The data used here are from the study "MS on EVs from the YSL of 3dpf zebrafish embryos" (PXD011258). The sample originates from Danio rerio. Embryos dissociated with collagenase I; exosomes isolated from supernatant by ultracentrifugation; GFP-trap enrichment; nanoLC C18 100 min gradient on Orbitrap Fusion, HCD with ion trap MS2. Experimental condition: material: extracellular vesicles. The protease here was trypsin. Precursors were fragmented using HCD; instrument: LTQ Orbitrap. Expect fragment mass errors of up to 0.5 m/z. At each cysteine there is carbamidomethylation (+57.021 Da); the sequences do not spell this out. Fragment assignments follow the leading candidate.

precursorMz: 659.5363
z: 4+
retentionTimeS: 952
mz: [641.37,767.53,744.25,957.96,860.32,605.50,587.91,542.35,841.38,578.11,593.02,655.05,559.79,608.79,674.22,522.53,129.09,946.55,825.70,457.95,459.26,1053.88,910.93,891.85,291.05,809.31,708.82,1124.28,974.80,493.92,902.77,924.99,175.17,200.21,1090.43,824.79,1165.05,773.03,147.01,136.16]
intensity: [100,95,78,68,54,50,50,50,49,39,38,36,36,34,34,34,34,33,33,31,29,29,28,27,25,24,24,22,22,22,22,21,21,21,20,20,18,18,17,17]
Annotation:
m/z 147.01: y1 +K
m/z 1090.43: y11
m/z 674.22: y13(2+) +EQ
m/z 767.53: y15(2+) +GE
m/z 824.79: y16(2+) +D
m/z 860.32: y17(2+) +A
m/z 910.93: y18(2+) +T
m/z 946.55: y19(2+) +A
m/z 200.21: b2 +KA
m/z 744.25: b8
m/z 809.31: b17(2+)
m/z 129.09: b3(2+) or y1-H2O
m/z 655.05: prec-H2O(4+)
Interpretation: KAGGDGEEATADGEEQAKDGEAGEGEK
Reliability: 99%
Theoretical neutral mass: 2634.1165 Da
Error: -0.2 ppm
Explained intensity: 35%
Bonds covered: 10 of 26
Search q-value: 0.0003
Taxon: Danio rerio
Neutral mass: 2634.116 Da